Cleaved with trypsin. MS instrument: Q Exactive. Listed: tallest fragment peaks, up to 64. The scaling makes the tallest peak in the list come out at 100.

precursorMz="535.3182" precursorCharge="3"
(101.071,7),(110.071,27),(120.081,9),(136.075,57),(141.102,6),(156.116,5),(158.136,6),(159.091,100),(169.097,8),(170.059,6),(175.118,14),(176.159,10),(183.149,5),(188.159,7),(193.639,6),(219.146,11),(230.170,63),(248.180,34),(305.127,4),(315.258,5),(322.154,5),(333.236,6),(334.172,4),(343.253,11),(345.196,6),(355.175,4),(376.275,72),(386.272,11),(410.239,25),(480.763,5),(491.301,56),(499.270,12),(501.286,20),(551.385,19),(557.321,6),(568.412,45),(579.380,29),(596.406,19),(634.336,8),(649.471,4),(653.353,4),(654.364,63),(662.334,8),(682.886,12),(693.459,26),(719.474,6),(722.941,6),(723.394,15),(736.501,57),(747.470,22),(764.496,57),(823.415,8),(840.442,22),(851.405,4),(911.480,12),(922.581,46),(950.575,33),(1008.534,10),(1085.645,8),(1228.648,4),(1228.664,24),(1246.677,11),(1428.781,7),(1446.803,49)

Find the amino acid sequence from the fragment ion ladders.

Precursor m/z 535.3182, charge 3+, neutral mass 1602.933 Da.

With water plus a proton (19.018) as the starting point, the y ladder from the C-terminus reads:
y1 376.275: +357.257 = K(+229.16)
y2 491.301: +115.026 = D
y3 654.364: +163.063 = Y
y4 840.442: +186.078 = W
y5 911.480: +71.038 = A
y6 1008.534: +97.054 = P
Difference between MH+ and the last y ion: 595.41 = an open gap

b series, reading in from the N-terminus, initial value a proton (1.007):
b1 386.272: +385.265 = R with the terminal +229.16
b3 596.406: +210.134 = possibly L/I + P
b4 693.459: +97.053 = P
b5 764.496: +71.037 = A
b6 950.575: +186.079 = W
b8 1228.664: +278.089 = possibly D + Y, or F + M, or M + M(+15.99)
From the last b ion to the whole peptide (MH+ - H2O): 357.27 = K(+229.16)

These steps get as far as [+229.1629]-R[gap 210.134]PAWYDK[+229.1629], leaving the gaps open.

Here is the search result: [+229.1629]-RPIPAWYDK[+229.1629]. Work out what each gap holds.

210.134 = PI (calculated 210.137)
Whole peptide: calculated 1602.929 Da, measured 1602.933.

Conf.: 0.99
Assigned peaks: 376.275 y1, 491.301 y2, 654.364 y3, 840.442 y4, 911.480 y5, 1008.534 y6, 386.272 b1, 193.639 b1(2+), 596.406 b3, 693.459 b4, 764.496 b5, 950.575 b6, 557.321 b7(2+), 1228.664 b8, 823.415 y4-17, 579.380 b3-17, 747.470 b5-17, 568.412 a3, 736.501 a5, 922.581 a6, 141.102 internal-PA-28, 169.097 internal-PA, 355.175 internal-PAW, 136.075 immonium Y, 159.091 immonium W, 230.170 cleaved tag